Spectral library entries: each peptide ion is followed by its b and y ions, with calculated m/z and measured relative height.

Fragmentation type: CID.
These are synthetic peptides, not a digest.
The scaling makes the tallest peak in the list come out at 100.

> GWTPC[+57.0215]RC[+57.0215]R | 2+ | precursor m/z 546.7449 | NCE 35
m/z 175.119, Int. 25 = y1
m/z 244.108, Int. 98 = b2
m/z 326.144, Int. 2 = y4^2
m/z 335.150, Int. 22 = y2
m/z 345.156, Int. 58 = b3
m/z 374.671, Int. 100 = y5^2
m/z 379.674, Int. 5 = b6^2
m/z 425.195, Int. 55 = y6^2
m/z 442.208, Int. 10 = b4
m/z 459.689, Int. 18 = b7^2
m/z 491.251, Int. 22 = y3
m/z 518.234, Int. 77 = y7^2
m/z 602.239, Int. 5 = b5
m/z 651.281, Int. 15 = y4
m/z 748.334, Int. 45 = y5
m/z 758.340, Int. 18 = b6
m/z 849.382, Int. 10 = y6
m/z 918.371, Int. 35 = b7

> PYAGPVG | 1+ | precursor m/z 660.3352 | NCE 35
m/z 261.123, Int. 8 = b2
m/z 272.160, Int. 26 = y3
m/z 329.182, Int. 27 = y4
m/z 332.160, Int. 17 = b3
m/z 389.182, Int. 29 = b4
m/z 400.219, Int. 38 = y5
m/z 486.235, Int. 7 = b5
m/z 563.282, Int. 10 = y6
m/z 585.303, Int. 100 = b6

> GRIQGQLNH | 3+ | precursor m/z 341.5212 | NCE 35
m/z 156.077, Int. 10 = y1
m/z 192.106, Int. 7 = y3^2
m/z 214.130, Int. 26 = b2
m/z 228.140, Int. 38 = b4^2
m/z 256.651, Int. 31 = b5^2
m/z 270.120, Int. 18 = y2
m/z 284.646, Int. 15 = y5^2
m/z 320.680, Int. 72 = b6^2
m/z 327.214, Int. 11 = b3
m/z 348.675, Int. 2 = y6^2
m/z 377.222, Int. 10 = b7^2
m/z 383.204, Int. 100 = y3
m/z 405.217, Int. 6 = y7^2
m/z 434.243, Int. 2 = b8^2
m/z 455.272, Int. 25 = b4
m/z 511.262, Int. 11 = y4
m/z 512.294, Int. 11 = b5
m/z 568.284, Int. 24 = y5
m/z 640.353, Int. 3 = b6

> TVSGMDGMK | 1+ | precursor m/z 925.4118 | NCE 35
m/z 278.153, Int. 1 = y2
m/z 335.175, Int. 38 = y3
m/z 450.202, Int. 19 = y4
m/z 476.217, Int. 4 = b5
m/z 581.242, Int. 7 = y5
m/z 591.244, Int. 17 = b6
m/z 638.264, Int. 28 = y6
m/z 648.266, Int. 5 = b7
m/z 725.296, Int. 100 = y7
m/z 779.306, Int. 15 = b8
m/z 824.364, Int. 9 = y8

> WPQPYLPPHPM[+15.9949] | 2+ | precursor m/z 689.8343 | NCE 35
m/z 263.106, Int. 19 = y2
m/z 284.139, Int. 7 = b2
m/z 297.639, Int. 2 = y5^2
m/z 400.165, Int. 7 = y3
m/z 412.198, Int. 30 = b3
m/z 435.713, Int. 2 = y7^2
m/z 484.239, Int. 5 = y8^2
m/z 497.218, Int. 10 = y4
m/z 509.251, Int. 1 = b4
m/z 548.268, Int. 5 = y9^2
m/z 558.785, Int. 13 = b9^2
m/z 594.270, Int. 90 = y5
m/z 596.795, Int. 18 = y10^2
m/z 607.311, Int. 7 = b10^2
m/z 672.314, Int. 52 = b5
m/z 707.354, Int. 7 = y6
m/z 785.398, Int. 18 = b6
m/z 870.418, Int. 10 = y7
m/z 967.471, Int. 100 = y8
m/z 1095.529, Int. 6 = y9
m/z 1116.562, Int. 23 = b9
m/z 1192.582, Int. 2 = y10
m/z 1213.615, Int. 4 = b10

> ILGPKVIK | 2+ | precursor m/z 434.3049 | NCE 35
m/z 147.113, Int. 6 = y1
m/z 227.175, Int. 18 = b2
m/z 260.197, Int. 2 = y2
m/z 284.197, Int. 3 = b3
m/z 321.221, Int. 25 = y6^2
m/z 359.265, Int. 1 = y3
m/z 377.763, Int. 41 = y7^2
m/z 584.413, Int. 6 = y5
m/z 608.413, Int. 4 = b6
m/z 641.434, Int. 100 = y6
m/z 721.497, Int. 21 = b7
m/z 754.519, Int. 10 = y7

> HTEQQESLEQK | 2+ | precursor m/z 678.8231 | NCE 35
m/z 239.114, Int. 30 = b2
m/z 275.171, Int. 30 = y2
m/z 368.156, Int. 10 = b3
m/z 404.214, Int. 20 = y3
m/z 420.678, Int. 20 = b7^2
m/z 496.215, Int. 10 = b4
m/z 541.741, Int. 30 = b9^2
m/z 559.770, Int. 20 = y9^2
m/z 604.330, Int. 70 = y5
m/z 605.770, Int. 100 = b10^2
m/z 610.294, Int. 80 = y10^2
m/z 624.274, Int. 60 = b5
m/z 733.373, Int. 20 = y6
m/z 753.316, Int. 40 = b6
m/z 861.431, Int. 20 = y7
m/z 953.432, Int. 50 = b8
m/z 989.490, Int. 40 = y8
m/z 1082.475, Int. 100 = b9
m/z 1118.532, Int. 70 = y9
m/z 1210.533, Int. 40 = b10
m/z 1219.580, Int. 40 = y10

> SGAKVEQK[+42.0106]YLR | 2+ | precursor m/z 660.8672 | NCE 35
m/z 216.098, Int. 1 = b3
m/z 288.203, Int. 4 = y2
m/z 344.193, Int. 9 = b4
m/z 443.261, Int. 28 = b5
m/z 451.266, Int. 10 = y3
m/z 489.274, Int. 3 = y7^2
m/z 553.322, Int. 27 = y8^2
m/z 572.304, Int. 10 = b6
m/z 588.840, Int. 18 = y9^2
m/z 617.351, Int. 5 = y10^2
m/z 621.372, Int. 13 = y4
m/z 700.362, Int. 4 = b7
m/z 749.430, Int. 29 = y5
m/z 870.468, Int. 6 = b8
m/z 878.473, Int. 100 = y6
m/z 977.541, Int. 77 = y7
m/z 1033.531, Int. 4 = b9
m/z 1105.636, Int. 4 = y8
m/z 1146.615, Int. 9 = b10